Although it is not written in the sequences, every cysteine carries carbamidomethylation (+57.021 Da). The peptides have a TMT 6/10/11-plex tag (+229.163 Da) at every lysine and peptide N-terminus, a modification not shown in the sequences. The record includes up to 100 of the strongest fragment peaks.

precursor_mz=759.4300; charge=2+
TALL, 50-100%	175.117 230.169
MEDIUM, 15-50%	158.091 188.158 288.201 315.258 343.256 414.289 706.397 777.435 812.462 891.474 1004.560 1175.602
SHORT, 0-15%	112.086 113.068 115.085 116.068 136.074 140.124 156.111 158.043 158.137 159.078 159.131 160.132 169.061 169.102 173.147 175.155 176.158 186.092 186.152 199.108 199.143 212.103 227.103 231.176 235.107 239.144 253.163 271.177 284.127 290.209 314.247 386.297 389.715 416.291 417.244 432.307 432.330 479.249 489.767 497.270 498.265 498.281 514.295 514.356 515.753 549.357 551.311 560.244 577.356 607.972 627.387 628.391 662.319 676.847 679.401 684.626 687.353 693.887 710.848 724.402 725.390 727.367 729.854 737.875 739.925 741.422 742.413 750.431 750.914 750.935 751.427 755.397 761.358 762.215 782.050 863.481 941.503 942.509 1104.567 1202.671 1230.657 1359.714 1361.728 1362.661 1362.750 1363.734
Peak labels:
  175.117 y1 +R
  288.201 y2 +I
  417.244 y3 +E
  514.295 y4 +P
  627.387 y5 +L
  741.422 y6 +N
  812.462 y7 +A
  941.503 y8 +E
  1104.567 y9 +Y
  1175.602 y10 +A
  343.256 b1 +I
  414.289 b2 +A
  577.356 b3 +Y
  706.397 b4 +E
  777.435 b5 +A
  891.474 b6 +N
  1004.560 b7 +L
  1230.657 b9 +PE
  158.091 y1-NH3
  271.177 y2-NH3
  497.270 y4-NH3
  724.402 y6-NH3
  315.258 a1
  386.297 a2
  549.357 a3
  863.481 a6
  750.431 prec-H2O²⁺
  750.914 prec-NH3²⁺
  199.108 int PE-CO
  227.103 int PE
  235.107 int AY
  112.086 Imm-R-NH3
  136.074 Imm-Y
  230.169 cleaved tag
  750.935 prec-H2O²⁺ M+1
Hits:
  IAYEANLPEIR | 0.99
Modified residues: only the fixed ones
Formula: C66[13C]4H113N16[15N]O20
Backbone bonds with an ion: 10 of 10
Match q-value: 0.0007
Measured neutral mass: 1516.845 Da

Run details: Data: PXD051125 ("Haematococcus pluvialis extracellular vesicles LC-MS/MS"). The sample: organism: Haematococcus pluvialis; material: extracellular vesicles from culture medium; treatment: high light (350 µmol/m2/s) and sodium acetate (45 mM) stress; extract: exosome protein extraction kit, tryptic peptides; method: TMT labelling, HPLC fractionation, LC-MS/MS. Protease: trypsin.